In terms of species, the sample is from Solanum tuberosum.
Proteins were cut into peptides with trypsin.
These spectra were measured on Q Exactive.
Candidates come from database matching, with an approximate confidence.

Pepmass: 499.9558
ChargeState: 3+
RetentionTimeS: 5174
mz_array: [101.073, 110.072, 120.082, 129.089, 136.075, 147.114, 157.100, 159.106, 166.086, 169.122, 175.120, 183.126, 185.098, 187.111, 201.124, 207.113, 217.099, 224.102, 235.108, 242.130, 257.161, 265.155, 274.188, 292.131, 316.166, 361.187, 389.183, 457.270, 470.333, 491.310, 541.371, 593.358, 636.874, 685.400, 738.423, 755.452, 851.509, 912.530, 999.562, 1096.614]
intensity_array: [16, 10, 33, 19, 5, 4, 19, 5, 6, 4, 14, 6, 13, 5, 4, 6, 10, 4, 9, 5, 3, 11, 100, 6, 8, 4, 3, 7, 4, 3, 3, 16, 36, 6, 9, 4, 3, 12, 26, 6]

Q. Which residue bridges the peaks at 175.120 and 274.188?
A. The gap comes to 99.068. The residue that fits is valine (V), residue mass 99.068.

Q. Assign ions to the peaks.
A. 101.073 -> a2; 120.082 -> imm F; 175.120 -> y1; 257.161 -> y2-NH3; 274.188 -> y2; 292.131 -> int. SGF; 389.183 -> int. PSGF; 457.270 -> y12+++; 491.310 -> y8++; 593.358 -> y10++; 636.874 -> y11++; 685.400 -> y12++; 738.423 -> y6-NH3; 755.452 -> y6; 851.509 -> y7-NH3

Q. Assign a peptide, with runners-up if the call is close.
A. GAPSGFILPIRDVR (near certain)